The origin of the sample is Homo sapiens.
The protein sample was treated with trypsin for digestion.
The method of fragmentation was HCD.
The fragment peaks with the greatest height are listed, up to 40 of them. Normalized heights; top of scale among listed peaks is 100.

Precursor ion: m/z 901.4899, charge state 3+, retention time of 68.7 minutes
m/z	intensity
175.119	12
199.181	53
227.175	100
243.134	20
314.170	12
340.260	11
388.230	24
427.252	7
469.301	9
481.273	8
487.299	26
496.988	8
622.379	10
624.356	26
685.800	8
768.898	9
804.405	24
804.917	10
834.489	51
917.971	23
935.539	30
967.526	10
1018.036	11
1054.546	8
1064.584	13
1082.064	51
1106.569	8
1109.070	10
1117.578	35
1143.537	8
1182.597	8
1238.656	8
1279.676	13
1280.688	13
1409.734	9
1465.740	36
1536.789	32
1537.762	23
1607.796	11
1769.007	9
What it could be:
  LLLEAGATVNLAAGESQETPLHVAAAR | firm, 99%
Modifications: none
Chemical formula: C117H196N34O39
Theoretical neutral mass: 2701.4399 Da
Precursor mass error: +2.9 ppm
Intensity explained: 85%
Cleavages seen: 18 of 26
Source protein: Ankyrin repeat and SOCS box protein 16 (ASB16, Q96NS5)
Species: Homo sapiens
Neutral mass: 2701.448 Da
Fragment annotation:
175.119	12	y1
199.181	53	a2
227.175	100	b2
243.134	20	int LE
314.170	12	int LEA
340.260	11	b3
388.230	24	y4
427.252	7	int LLEA
469.301	9	b4
481.273	8	none
487.299	26	y5
496.988	8	none
622.379	10	none
624.356	26	y6
685.800	8	none
768.898	9	y15++
804.405	24	y16++
804.917	10	none
834.489	51	y8
917.971	23	y18++
935.539	30	y9
967.526	10	y19++
1018.036	11	y20++
1054.546	8	none
1064.584	13	y10
1082.064	51	y22++
1106.569	8	none
1109.070	10	y23-NH3++
1117.578	35	y23++
1143.537	8	none
1182.597	8	none
1238.656	8	y25++
1279.676	13	y12
1280.688	13	y12 M+1
1409.734	9	none
1465.740	36	y14
1536.789	32	y15
1537.762	23	none
1607.796	11	y16
1769.007	9	none